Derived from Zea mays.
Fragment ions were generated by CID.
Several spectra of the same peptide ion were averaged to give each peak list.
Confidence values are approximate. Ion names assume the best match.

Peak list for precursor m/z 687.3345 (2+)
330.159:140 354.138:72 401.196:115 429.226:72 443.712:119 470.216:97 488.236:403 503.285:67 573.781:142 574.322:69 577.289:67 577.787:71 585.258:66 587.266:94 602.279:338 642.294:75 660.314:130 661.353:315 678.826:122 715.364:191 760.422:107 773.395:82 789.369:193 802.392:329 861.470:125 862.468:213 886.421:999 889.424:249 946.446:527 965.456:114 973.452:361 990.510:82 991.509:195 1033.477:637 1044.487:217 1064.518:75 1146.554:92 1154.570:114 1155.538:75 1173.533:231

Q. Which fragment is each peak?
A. {"577.289": "y5", "789.369": "y7 +PD", "886.421": "y8 +P", "443.712": "y8^2", "973.452": "y9 +S", "1044.487": "y10 +A", "1173.533": "y11 +E", "587.266": "y11^2", "330.159": "b3 +TVE", "401.196": "b4 +A", "488.236": "b5 +S", "470.216": "b5-18"}

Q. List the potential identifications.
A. TVEASPPDGMELK
Conf.: 99%
Alternatives: none

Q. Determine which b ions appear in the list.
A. b3, b4 and b5.

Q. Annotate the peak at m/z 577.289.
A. It is y5 at m/z 577.289: the last 5 residues (GMELK), charge 1+.

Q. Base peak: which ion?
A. The m/z 886.421 peak is y8, meaning the last 8 residues (PPDGMELK), charge 1+.